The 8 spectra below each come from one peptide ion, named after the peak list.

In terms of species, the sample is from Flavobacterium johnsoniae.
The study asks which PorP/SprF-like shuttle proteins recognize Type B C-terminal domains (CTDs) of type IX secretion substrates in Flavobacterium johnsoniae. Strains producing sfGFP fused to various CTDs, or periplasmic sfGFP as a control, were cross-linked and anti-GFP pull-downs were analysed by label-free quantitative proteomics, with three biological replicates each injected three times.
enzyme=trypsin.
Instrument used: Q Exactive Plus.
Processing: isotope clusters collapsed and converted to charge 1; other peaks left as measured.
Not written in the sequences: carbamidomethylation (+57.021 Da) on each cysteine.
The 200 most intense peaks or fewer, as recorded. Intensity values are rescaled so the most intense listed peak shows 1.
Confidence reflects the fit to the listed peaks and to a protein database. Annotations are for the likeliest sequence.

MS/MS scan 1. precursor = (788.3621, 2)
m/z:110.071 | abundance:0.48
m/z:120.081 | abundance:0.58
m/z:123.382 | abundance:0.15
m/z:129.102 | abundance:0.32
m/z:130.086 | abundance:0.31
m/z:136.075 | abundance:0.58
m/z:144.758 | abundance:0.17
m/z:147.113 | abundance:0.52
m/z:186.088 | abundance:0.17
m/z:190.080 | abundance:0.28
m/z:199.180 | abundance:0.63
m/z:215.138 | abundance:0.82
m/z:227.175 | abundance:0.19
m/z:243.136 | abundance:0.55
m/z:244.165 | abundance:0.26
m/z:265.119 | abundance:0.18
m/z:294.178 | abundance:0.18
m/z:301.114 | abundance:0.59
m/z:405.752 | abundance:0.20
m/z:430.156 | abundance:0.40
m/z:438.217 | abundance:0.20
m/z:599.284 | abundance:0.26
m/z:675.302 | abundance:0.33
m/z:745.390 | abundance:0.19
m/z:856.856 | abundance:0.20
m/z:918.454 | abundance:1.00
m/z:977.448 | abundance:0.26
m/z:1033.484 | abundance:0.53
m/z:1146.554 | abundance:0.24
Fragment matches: 147.113 [y1] | 244.165 [y2] | 918.454 [y8] | 1033.484 [y9] | 1146.554 [y10] | 301.114 [b3] | 430.156 [b4] | 129.102 [y1-H2O] | 130.086 [y1-NH3] | 186.088 [int(GQ)] | 215.138 [int(EI-CO)] | 243.136 [int(EI)] | 120.081 [immonium F]
Proposed sequence: DGQEIDPDVFTDPK
Est. probability: 90%
Elemental formula: C68H102N16O27
Bond coverage: 6 of 13
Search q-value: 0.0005
Source protein: Candidate beta-D-/alpha-L-glycosidase Glycoside hydrolase family 43 (Fjoh_3109, A5FFA0)
Residues: 465-478
Order not fixed by the main ion series: D1-Q3, P7-D12

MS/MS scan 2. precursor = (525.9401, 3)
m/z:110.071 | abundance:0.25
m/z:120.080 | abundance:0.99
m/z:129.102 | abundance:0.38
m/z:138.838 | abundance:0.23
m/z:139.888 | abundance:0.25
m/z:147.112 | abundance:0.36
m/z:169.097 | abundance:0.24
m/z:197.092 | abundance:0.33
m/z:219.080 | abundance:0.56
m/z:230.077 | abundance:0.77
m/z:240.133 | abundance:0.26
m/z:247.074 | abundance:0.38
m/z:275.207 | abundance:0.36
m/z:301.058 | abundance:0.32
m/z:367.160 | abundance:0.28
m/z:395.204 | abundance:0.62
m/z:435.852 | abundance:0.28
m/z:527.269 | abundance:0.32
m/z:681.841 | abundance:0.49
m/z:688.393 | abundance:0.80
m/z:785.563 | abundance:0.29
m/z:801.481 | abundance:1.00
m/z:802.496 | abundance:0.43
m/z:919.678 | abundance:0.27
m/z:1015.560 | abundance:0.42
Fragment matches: 147.112 [y1] | 275.207 [y2] | 688.393 [y6] | 801.481 [y7] | 1015.560 [y9] | 681.841 [y12++] | 129.102 [y1-H2O] | 197.092 [b2-NH3]
Proposed sequence: VNDMTDVIDNALKK
Est. probability: 90%
Elemental formula: C66H114N18O24S
Bond coverage: 6 of 13
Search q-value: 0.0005
Order not fixed by the main ion series: V1-N2, D3-T5, D6-V7, D9-L12

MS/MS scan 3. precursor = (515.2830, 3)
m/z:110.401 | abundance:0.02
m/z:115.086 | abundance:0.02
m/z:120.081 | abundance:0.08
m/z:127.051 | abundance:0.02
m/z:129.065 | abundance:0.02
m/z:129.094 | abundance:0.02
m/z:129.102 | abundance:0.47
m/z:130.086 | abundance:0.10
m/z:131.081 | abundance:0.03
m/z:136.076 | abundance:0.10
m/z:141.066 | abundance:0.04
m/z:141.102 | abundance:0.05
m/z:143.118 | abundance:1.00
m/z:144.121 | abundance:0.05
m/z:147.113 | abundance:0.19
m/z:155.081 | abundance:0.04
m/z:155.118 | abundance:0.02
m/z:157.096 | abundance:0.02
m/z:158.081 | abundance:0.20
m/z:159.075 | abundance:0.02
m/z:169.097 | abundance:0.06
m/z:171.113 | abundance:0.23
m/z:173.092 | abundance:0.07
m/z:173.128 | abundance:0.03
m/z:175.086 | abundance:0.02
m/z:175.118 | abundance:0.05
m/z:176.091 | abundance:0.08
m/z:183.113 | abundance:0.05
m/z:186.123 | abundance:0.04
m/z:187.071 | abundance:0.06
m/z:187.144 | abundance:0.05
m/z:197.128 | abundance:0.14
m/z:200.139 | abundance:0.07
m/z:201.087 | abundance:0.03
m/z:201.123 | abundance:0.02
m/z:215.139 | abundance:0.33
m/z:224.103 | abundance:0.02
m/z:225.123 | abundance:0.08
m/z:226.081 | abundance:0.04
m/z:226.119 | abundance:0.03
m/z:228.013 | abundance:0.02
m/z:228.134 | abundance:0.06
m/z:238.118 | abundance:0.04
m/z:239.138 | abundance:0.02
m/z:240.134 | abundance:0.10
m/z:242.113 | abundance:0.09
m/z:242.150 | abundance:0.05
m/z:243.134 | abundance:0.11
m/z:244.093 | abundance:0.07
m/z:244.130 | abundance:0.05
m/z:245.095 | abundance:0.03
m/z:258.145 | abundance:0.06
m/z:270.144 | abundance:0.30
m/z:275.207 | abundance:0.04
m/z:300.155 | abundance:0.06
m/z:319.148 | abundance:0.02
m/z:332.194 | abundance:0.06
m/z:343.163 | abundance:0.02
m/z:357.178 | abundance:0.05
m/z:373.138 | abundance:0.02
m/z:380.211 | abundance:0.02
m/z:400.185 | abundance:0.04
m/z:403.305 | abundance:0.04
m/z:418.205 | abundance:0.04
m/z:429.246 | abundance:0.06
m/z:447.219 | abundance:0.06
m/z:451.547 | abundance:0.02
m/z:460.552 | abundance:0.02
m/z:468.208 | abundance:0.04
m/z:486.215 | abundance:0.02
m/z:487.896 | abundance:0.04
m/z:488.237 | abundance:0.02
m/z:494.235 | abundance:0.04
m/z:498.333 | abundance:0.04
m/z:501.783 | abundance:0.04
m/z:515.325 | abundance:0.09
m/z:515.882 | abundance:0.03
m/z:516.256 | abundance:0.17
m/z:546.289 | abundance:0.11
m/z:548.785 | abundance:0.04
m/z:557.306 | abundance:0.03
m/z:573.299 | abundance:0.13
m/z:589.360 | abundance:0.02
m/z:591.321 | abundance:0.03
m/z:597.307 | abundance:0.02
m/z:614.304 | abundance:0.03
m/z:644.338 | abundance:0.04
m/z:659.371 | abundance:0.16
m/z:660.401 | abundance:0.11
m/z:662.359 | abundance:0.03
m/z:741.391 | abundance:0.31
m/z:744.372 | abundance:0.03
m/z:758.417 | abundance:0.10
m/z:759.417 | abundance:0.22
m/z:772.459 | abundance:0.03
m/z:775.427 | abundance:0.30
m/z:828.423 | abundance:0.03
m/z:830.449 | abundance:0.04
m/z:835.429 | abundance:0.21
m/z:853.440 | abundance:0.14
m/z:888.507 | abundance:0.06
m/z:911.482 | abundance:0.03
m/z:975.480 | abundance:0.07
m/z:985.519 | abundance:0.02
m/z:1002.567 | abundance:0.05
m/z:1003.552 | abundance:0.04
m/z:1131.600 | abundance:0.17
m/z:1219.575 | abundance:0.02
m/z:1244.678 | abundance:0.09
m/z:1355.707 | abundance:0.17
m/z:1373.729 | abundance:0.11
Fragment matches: 147.113 [y1] | 275.207 [y2] | 403.305 [y3] | 589.360 [y5] | 660.401 [y6] | 775.427 [y7] | 888.507 [y8] | 1002.567 [y9] | 501.783 [y9++] | 1131.600 [y10] | 1244.678 [y11] | 1373.729 [y12] | 171.113 [b2] | 300.155 [b3] | 129.102 [y1-H2O] | 130.086 [y1-NH3] | 758.417 [y7-NH3] | 985.519 [y9-NH3] | 557.306 [y10-H2O++] | 1355.707 [y12-H2O] | 143.118 [a2] | 343.163 [int(NID)] | 357.178 [int(LEN)] | 373.138 [int(DAAD)] | 486.215 [int(ELEN)] | 144.121 [a2 13C]
Proposed sequence: GIELENIDAADKKK
Est. probability: 99%
Elemental formula: C66H114N18O24
Bond coverage: 11 of 13
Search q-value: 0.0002
Order not fixed by the main ion series: G1-I2, A10-D11

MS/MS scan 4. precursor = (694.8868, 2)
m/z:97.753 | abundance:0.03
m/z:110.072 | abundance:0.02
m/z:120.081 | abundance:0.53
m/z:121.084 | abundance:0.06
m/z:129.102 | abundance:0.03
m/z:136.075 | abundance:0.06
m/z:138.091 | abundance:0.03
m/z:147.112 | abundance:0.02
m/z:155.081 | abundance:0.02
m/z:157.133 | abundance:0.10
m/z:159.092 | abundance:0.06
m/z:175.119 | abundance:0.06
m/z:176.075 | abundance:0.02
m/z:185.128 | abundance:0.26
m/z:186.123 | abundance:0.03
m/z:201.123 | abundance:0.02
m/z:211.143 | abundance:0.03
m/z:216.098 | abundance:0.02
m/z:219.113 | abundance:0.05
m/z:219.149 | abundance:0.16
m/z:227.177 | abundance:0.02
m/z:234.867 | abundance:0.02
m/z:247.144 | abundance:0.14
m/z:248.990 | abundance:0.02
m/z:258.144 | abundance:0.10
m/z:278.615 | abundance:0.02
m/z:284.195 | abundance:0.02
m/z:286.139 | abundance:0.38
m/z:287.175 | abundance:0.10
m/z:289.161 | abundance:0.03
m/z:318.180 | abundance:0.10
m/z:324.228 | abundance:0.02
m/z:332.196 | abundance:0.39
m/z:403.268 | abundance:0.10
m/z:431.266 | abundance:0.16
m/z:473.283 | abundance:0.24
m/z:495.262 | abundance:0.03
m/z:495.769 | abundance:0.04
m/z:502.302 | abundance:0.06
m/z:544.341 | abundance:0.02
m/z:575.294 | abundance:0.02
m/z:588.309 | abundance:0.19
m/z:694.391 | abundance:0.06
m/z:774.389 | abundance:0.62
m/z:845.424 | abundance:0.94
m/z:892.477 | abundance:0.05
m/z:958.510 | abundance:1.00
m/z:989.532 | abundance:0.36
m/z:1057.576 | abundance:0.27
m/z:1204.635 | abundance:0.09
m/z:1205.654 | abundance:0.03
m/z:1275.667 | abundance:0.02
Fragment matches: 175.119 [y1] | 289.161 [y2] | 473.283 [y4] | 588.309 [y5] | 774.389 [y6] | 845.424 [y7] | 958.510 [y8] | 1057.576 [y9] | 1204.635 [y10] | 185.128 [b2] | 332.196 [b3] | 431.266 [b4] | 157.133 [a2] | 403.268 [a4] | 219.113 [int(AF)] | 219.149 [int(FV-CO)] | 247.144 [int(FV)] | 284.195 [int(VLA)] | 318.180 [int(AFV)] | 120.081 [immonium F] | 159.092 [immonium W] | 121.084 [immonium F 13C]
Proposed sequence: LAFVLAWDLANR
Est. probability: 99%
Elemental formula: C66H101N17O16
Bond coverage: 9 of 11
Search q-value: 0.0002
Order not fixed by the main ion series: L1-A2, L9-A10

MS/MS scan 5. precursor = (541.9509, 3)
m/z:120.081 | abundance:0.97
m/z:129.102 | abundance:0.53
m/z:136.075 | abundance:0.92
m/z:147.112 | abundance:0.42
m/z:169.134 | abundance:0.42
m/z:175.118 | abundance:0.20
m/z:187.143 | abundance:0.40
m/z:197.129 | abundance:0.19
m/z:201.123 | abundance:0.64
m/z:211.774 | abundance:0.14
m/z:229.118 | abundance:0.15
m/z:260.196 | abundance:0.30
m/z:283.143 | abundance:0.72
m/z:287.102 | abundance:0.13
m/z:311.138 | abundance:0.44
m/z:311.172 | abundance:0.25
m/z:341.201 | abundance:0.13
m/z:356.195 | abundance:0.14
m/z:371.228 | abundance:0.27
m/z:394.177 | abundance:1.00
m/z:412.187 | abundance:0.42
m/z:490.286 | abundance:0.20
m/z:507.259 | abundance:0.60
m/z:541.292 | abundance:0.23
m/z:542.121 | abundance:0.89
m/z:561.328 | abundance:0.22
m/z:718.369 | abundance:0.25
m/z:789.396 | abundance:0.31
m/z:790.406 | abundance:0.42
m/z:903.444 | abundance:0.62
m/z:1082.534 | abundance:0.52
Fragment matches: 147.112 [y1] | 260.196 [y2] | 490.286 [y4] | 561.328 [y5] | 789.396 [y8] | 903.444 [y9] | 311.138 [b2] | 412.187 [b3] | 129.102 [y1-H2O] | 371.228 [y3-H2O] | 1082.534 [y11-NH3] | 394.177 [b3-H2O] | 507.259 [b4-H2O] | 283.143 [a2] | 169.134 [int(PV-CO)] | 197.129 [int(PV)] | 311.172 [int(PVN)] | 120.081 [immonium F] | 136.075 [immonium Y]
Proposed sequence: FYTIPVNGGNATEIK
Est. probability: 99%
Elemental formula: C74H114N18O23
Bond coverage: 8 of 14
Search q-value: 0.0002
Source protein: Peptidase S9, prolyl oligopeptidase active site domain protein (Fjoh_0636, A5FM97)
Residues: 63-77
Order not fixed by the main ion series: F1-Y2, I4-V6, G8-N10, T12-E13

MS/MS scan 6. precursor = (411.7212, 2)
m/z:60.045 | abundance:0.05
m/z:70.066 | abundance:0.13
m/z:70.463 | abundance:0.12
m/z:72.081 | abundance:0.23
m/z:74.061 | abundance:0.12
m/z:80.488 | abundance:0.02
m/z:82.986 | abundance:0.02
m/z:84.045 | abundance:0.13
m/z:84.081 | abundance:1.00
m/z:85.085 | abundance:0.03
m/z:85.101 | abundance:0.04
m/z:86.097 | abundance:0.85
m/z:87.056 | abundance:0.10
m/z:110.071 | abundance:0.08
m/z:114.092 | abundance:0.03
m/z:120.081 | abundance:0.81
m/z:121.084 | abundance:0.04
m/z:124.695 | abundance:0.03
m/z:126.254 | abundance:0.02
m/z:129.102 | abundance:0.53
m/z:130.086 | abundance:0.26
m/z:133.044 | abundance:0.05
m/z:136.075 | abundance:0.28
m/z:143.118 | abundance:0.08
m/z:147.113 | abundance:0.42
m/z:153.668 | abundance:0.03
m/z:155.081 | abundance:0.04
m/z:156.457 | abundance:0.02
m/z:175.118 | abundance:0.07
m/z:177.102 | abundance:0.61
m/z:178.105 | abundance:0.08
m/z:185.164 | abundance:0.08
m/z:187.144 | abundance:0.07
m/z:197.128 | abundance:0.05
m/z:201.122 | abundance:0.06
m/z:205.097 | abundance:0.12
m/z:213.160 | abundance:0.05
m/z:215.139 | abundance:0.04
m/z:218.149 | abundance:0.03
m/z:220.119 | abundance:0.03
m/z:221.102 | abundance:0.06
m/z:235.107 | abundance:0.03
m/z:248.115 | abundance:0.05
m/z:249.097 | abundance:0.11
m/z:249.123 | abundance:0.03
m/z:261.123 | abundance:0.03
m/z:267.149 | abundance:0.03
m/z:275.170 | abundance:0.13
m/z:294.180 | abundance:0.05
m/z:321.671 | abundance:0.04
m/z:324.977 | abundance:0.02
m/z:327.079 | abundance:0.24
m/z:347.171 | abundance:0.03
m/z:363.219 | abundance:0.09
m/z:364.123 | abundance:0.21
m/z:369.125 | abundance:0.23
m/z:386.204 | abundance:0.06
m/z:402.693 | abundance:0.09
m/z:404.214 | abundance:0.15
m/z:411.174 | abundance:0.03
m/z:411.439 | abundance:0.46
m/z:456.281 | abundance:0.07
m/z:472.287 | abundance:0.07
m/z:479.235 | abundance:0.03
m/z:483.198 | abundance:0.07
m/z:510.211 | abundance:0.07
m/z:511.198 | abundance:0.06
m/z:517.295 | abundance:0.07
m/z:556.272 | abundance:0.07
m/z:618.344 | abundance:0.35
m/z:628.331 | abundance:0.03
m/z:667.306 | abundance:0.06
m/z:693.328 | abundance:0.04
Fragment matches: 147.113 [y1] | 218.149 [y2] | 275.170 [y3] | 404.214 [y4] | 517.295 [y5] | 618.344 [y6] | 205.097 [b2] | 129.102 [y1-H2O] | 130.086 [y1-NH3] | 201.122 [y2-NH3] | 386.204 [y4-H2O] | 177.102 [a2] | 187.144 [int(TL-CO)] | 197.128 [int(TL-H2O)] | 215.139 [int(TL)] | 249.123 [int(FT)] | 74.061 [immonium T] | 84.045 [immonium E-H2O] | 84.081 [immonium K-NH3] | 86.097 [immonium L/I] | 120.081 [immonium F] | 85.085 [immonium K-NH3 13C] | 121.084 [immonium F 13C] | 178.105 [a2 13C]
Proposed sequence: GFTLEGAK
Est. probability: 99%
Elemental formula: C37H59N9O12
Bond coverage: 6 of 7
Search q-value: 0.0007
Source protein: Transcriptional regulator (BKM63_10570, A0A1J7BTN7)
Residues: 69-76
Order not fixed by the main ion series: G1-F2

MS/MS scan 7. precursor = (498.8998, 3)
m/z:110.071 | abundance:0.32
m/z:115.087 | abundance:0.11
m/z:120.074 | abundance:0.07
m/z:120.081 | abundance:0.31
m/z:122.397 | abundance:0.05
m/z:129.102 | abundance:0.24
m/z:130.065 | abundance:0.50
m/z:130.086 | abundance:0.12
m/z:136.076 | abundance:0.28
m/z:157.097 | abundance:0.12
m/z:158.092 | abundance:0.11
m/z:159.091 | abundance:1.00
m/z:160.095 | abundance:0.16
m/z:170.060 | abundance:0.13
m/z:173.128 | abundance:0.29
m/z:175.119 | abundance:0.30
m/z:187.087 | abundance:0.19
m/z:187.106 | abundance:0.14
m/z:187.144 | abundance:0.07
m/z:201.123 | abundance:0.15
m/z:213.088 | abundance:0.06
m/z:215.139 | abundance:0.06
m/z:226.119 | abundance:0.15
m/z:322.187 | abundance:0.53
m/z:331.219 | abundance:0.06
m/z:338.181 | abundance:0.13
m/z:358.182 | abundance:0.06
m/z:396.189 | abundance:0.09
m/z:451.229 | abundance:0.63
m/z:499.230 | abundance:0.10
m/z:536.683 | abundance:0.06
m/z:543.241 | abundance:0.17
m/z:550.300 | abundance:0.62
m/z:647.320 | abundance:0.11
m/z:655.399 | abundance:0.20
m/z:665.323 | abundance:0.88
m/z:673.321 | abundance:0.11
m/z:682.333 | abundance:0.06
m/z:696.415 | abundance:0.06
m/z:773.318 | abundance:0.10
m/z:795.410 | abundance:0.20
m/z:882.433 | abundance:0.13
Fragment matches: 175.119 [y1] | 322.187 [y2] | 451.229 [y3] | 226.119 [y3++] | 550.300 [y4] | 665.323 [y5] | 543.241 [b5] | 158.092 [y1-NH3] | 647.320 [y5-H2O] | 396.189 [b4-H2O] | 157.097 [a2] | 120.081 [immonium F] | 159.091 [immonium W] | 160.095 [immonium W 13C]
Proposed sequence: SPQTETWDVEFR
Est. probability: 99%
Elemental formula: C66H95N17O23
Bond coverage: 6 of 11
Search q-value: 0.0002
Source protein: Uncharacterized protein (SAMN05444388_10644, A0A1M5PU15)
Residues: 48-59
Order not fixed by the main ion series: S1-E5, T6-W7

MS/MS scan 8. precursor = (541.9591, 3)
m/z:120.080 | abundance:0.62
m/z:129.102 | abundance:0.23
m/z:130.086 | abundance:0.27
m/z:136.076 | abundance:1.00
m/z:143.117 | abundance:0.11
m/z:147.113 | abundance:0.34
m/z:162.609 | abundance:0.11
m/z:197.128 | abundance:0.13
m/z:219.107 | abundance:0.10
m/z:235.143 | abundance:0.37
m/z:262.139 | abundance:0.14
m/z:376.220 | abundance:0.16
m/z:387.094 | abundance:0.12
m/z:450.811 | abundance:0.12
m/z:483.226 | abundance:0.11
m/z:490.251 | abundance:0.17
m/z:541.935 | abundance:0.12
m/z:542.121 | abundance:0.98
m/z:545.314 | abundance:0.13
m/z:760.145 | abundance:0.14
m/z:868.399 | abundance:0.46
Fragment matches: 147.113 [y1] | 262.139 [y2] | 490.251 [y4] | 868.399 [y7] | 376.220 [b3] | 129.102 [y1-H2O] | 130.086 [y1-NH3] | 235.143 [a2] | 197.128 [int(PV)] | 136.076 [immonium Y]
Proposed sequence: YVIAPVISYQIDDK
Est. probability: 90%
Elemental formula: C76H118N16O23
Bond coverage: 5 of 13
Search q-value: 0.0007
Source protein: Iron complex outermembrane recepter protein (SAMN05444388_104265, A0A1M5MQV2)
Residues: 300-313
Order not fixed by the main ion series: Y1-I3, A4-I7, S8-Q10, I11-D12